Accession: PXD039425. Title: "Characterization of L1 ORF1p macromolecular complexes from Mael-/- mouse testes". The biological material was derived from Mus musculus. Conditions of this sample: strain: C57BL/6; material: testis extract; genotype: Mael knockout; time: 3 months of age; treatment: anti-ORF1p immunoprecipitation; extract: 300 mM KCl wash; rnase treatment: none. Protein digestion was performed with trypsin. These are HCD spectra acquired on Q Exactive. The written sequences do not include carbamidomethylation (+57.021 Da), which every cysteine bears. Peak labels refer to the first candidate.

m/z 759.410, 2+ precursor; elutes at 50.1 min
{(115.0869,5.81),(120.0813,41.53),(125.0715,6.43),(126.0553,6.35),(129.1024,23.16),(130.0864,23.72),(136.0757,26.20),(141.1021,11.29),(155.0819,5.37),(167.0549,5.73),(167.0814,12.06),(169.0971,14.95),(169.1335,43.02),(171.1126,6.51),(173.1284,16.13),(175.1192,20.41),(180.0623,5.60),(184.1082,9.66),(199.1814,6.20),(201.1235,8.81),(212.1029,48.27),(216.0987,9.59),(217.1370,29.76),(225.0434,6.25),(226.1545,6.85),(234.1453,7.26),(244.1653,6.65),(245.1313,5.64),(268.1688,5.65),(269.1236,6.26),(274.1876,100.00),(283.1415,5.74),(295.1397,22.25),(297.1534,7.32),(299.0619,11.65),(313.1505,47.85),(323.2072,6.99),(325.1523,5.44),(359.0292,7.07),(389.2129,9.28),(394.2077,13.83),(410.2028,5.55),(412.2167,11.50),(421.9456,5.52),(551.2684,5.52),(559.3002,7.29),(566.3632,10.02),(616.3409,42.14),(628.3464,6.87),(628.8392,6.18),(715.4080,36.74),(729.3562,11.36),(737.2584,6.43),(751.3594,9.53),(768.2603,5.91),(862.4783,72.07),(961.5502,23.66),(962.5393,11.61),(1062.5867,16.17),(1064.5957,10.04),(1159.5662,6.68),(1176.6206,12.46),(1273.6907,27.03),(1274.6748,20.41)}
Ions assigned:
| m/z | ion |
|---|---|
| 175.1192 | y(1) |
| 274.1876 | y(2) |
| 389.2129 | y(3) |
| 616.3409 | y(6) |
| 715.4080 | y(7) |
| 862.4783 | y(8) |
| 961.5502 | y(9) |
| 1062.5867 | y(10) |
| 1273.6907 | y(12) |
| 245.1313 | b(2) |
| 628.3464 | y(12)-H2O++ |
| 628.8392 | y(12)-NH3++ |
| 217.1370 | a(2) |
| 171.1126 | int GI |
| 173.1284 | int TV-CO |
| 184.1082 | int PN-CO |
| 201.1235 | int TV |
| 212.1029 | int PN |
| 216.0987 | int NT |
| 295.1397 | int PNT-H2O |
| 313.1505 | int PNT |
| 412.2167 | int PNTV |
| 120.0813 | immonium F |
Interpretation: IMPNTVFVGGIDVR
Confidence in the match: confident, 99%
Modifications: none
Chemical formula: C68H112N18O19S
Explained intensity: 59%
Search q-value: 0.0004
From protein: Deleted in azoospermia-like (Dazl, Q64368)
Protein positions: 37-50
Residues whose order the peaks leave open: I1-M2, P3-N4, G9-I11